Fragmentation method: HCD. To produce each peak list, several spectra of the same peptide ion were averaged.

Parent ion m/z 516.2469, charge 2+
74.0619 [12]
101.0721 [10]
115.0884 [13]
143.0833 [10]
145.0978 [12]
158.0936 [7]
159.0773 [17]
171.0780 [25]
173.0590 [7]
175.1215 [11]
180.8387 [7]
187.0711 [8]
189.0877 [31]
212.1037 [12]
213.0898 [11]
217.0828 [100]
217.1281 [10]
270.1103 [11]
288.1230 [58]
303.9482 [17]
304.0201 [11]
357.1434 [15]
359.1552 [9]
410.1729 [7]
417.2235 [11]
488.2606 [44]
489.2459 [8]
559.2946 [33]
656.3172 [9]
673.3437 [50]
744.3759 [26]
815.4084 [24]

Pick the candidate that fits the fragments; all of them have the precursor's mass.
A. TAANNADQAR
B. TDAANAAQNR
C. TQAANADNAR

B: TDAANAAQNR.

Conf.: 99%
Ions assigned: 217.0828 is b2, 288.1230 is b3, 673.3437 is y6, 488.2606 is y4, 559.2946 is y5, 189.0877 is a2, 744.3759 is y7, 815.4084 is y8, 159.0773 is internal-DA-CO, 115.0884 is internal-AA-CO, 74.0619 is a1, 175.1215 is y1, 417.2235 is y3, 270.1103 is b3-H2O, 143.0833 is internal-AA, 101.0721 is Imm-Q, 656.3172 is y6-NH3, 359.1552 is b4, 187.0711 is internal-DA, 158.0936 is y1-NH3